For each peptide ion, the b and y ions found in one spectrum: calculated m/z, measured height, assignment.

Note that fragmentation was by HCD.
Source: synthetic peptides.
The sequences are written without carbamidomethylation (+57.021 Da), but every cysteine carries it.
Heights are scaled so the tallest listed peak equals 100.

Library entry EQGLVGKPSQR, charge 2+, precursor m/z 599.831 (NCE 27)
175.119 5 y1
258.108 14 b2
315.130 15 b3
386.227 6 y7++
390.210 2 y3
428.214 19 b4
442.769 6 y8++
471.280 31 y9++
487.262 69 y4
527.282 17 b5
535.309 21 y10++
584.304 2 b6
615.357 10 y5
672.379 100 y6
712.399 4 b7
771.447 58 y7
884.531 5 y8
941.553 34 y9
1024.542 2 b10

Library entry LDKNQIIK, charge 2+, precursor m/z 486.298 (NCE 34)
147.113 100 y1
229.118 18 b2
260.197 40 y2
300.161 5 b5++
356.703 4 b6++
372.242 46 y6++
373.281 15 y3
429.756 53 y7++
471.256 13 b4
501.340 16 y4
599.315 59 b5
615.382 65 y5
712.399 44 b6
743.477 61 y6
825.483 7 b7
858.504 86 y7

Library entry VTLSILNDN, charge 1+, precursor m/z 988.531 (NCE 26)
314.207 30 b3
362.131 39 y3
401.239 51 b4
475.215 100 y4
514.324 72 b5
588.299 25 y5
627.408 34 b6
741.451 27 b7
788.415 28 y7

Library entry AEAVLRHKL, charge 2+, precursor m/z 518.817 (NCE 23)
201.087 14 b2
260.197 15 y2
272.124 13 b3
371.193 7 b4
383.258 4 y6++
418.777 34 y7++
453.269 100 b8++
483.298 6 y8++
553.357 10 y4
640.378 7 b6
666.441 17 y5
765.509 7 y6
777.437 19 b7
836.547 25 y7

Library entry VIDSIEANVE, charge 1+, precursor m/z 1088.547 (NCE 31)
213.160 47 b2
247.129 8 y2
328.187 46 b3
415.219 100 b4
528.303 21 b5
657.345 35 b6
728.383 29 b7
842.425 20 b8
941.494 28 b9

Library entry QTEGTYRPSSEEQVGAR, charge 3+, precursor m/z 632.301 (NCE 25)
175.119 4 y1
201.627 1 y4++
230.114 16 b2
246.156 1 y2
265.656 2 y5++
303.178 29 y3
330.177 2 y6++
359.156 3 b3
394.698 2 y7++
402.246 22 y4
438.215 1 y8++
530.257 11 y10++
530.305 21 y5
608.307 30 y11++
659.347 17 y6
689.839 81 y12++
740.363 30 y13++
768.874 100 y14++
788.390 4 y7
833.395 80 y15++
875.422 6 y8
883.919 19 y16++
962.454 1 y9
1059.506 9 y10

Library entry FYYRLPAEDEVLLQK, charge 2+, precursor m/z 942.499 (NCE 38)
147.113 20 y1
275.171 18 y2
311.139 22 b2
388.255 22 y3
501.340 6 y4
578.277 20 b9++
630.303 31 b4
642.798 17 b10++
743.388 26 b5
911.477 11 b7
1040.520 20 b8
1155.547 87 b9
1284.589 100 b10
1383.658 38 b11
1496.742 15 b12

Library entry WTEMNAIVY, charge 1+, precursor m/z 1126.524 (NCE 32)
288.134 33 b2
417.177 60 b3
548.217 14 b4
662.260 21 b5
733.297 100 b6
846.381 20 b7

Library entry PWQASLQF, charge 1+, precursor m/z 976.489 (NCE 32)
284.139 72 b2
294.145 8 y2
412.198 100 b3
483.235 49 b4
570.267 19 b5
683.351 8 b6
811.410 6 b7

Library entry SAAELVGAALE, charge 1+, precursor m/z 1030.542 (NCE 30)
230.114 20 b3
359.156 87 b4
472.240 100 b5
571.309 36 b6
628.330 28 b7
699.367 35 b8
770.404 56 b9

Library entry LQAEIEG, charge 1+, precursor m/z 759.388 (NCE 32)
205.082 8 y2
242.150 100 b2
313.187 60 b3
318.166 15 y3
442.230 66 b4
447.209 2 y4
518.246 3 y5
555.314 9 b5
684.356 2 b6

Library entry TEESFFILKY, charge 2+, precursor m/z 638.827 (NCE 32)
182.081 24 y1
231.098 100 b2
310.176 73 y2
360.140 9 b3
423.260 35 y3
447.172 11 b4
536.344 17 y4
683.413 17 y5
830.481 7 y6
917.513 26 y7
1046.556 52 y8
1175.598 6 y9

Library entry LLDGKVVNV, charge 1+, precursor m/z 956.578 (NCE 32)
227.175 11 b2
232.129 3 y2
342.202 14 b3
399.224 13 b4
527.319 43 b5
558.361 5 y5
615.382 9 y6
626.387 100 b6
725.456 51 b7
730.409 6 y7
839.499 11 b8
843.493 2 y8